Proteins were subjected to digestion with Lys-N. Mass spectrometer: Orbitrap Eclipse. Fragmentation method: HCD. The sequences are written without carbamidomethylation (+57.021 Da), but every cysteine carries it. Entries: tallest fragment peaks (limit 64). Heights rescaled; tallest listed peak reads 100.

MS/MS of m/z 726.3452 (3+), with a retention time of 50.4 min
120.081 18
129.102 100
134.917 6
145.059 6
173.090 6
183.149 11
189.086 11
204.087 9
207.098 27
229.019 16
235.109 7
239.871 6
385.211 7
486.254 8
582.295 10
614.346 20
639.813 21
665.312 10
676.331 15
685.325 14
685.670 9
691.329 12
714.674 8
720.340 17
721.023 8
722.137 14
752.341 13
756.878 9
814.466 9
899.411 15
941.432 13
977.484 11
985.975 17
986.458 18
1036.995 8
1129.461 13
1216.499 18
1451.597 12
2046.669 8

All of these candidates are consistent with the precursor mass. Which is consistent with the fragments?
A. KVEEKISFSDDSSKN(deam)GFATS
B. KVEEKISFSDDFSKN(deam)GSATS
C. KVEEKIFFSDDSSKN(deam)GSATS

Option B.

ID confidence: good, 90%
Explained peaks:
207.098,y2
639.813,b11++
614.346,b5
120.081,imm. F
1216.499,y12
985.975,b18++
720.340,p-H2O+++
899.411,y9
1129.461,y11
752.341,y8
941.432,b17-H2O++
189.086,y2-H2O
582.295,b10++
665.312,y7
814.466,b7
756.878,b13++
486.254,b4
235.109,SF internal
145.059,GS internal